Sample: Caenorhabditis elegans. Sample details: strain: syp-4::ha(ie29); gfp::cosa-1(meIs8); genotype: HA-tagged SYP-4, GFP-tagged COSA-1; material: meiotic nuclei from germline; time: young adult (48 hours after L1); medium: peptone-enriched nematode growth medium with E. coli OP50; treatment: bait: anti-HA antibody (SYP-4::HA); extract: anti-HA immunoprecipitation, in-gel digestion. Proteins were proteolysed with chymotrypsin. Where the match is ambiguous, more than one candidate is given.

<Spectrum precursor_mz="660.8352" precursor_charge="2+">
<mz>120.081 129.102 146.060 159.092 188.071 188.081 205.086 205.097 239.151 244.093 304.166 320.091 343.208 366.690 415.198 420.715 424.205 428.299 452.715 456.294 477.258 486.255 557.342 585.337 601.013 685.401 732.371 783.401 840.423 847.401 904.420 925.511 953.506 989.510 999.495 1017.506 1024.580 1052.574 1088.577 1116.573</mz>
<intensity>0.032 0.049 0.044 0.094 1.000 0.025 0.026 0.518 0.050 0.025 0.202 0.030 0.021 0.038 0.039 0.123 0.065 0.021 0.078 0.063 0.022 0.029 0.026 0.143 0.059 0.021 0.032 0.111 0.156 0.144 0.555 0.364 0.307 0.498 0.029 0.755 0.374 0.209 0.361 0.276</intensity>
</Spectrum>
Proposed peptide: VRSIEM[Oxidation]DGLVW, probability 0.99
Modifications: oxidation on M6
Calculated mass: 1319.6544 Da
Matched intensity: 69%
Bonds covered: 8 of 10
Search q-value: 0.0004
Order taken from the database: V1-S3
Peak assignments:
- 205.097: y1
- 304.166: y2
- 343.208: b3
- 456.294: b4
- 585.337: b5
- 732.371: b6
- 366.690: b6^2+
- 847.401: b7
- 424.205: b7^2+
- 904.420: b8
- 452.715: b8^2+
- 1017.506: b9
- 1116.573: b10
- 239.151: b2-NH3
- 783.401: b7-CH4SO
- 415.198: b7-H2O^2+
- 840.423: b8-CH4SO
- 953.506: b9-CH4SO
- 999.495: b9-H2O
- 1052.574: b10-CH4SO
- 428.299: a4
- 557.342: a5
- 989.510: a9
- 1088.577: a10
- 320.091: int M[Oxidation]DG
- 159.092: W immonium